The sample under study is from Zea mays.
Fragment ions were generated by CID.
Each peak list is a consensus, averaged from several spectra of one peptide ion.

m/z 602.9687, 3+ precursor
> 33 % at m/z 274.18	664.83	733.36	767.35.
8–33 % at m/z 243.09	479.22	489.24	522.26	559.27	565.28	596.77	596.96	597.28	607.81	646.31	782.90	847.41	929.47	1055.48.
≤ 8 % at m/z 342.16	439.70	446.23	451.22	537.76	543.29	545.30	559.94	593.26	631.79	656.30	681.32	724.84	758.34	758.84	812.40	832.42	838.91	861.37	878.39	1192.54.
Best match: [Acetyl]-AEVHNERPVGMVGDVR
Reliability: very strong
Calculated monoisotopic mass: 1805.8843 Da
Matched intensity: 89%
Residues the ladder does not order: G10-M11, G13-D14, V15-R16
Fragment annotation:
243.09 b2
274.18 y2
342.16 b3
439.70 b7^2
446.23 y4
451.22 a4
479.22 b4
489.24 y13^3
522.26 y14^3
537.76 b9^2
543.29 y10^2
545.30 y5
565.28 y15^3
593.26 b5
596.96 p-H2O^3
597.28 p-NH3^3
607.81 y11^2
631.79 b11^2
664.83 y12^2
681.32 b12^2
724.84 y13-NH3^2
733.36 y7
758.34 b14-H2O^2
758.84 b14-NH3^2
767.35 b14^2
782.90 y14^2
832.42 y8
838.91 y15-NH3^2
847.41 y15^2
861.37 b7-NH3
878.39 b7
929.47 y9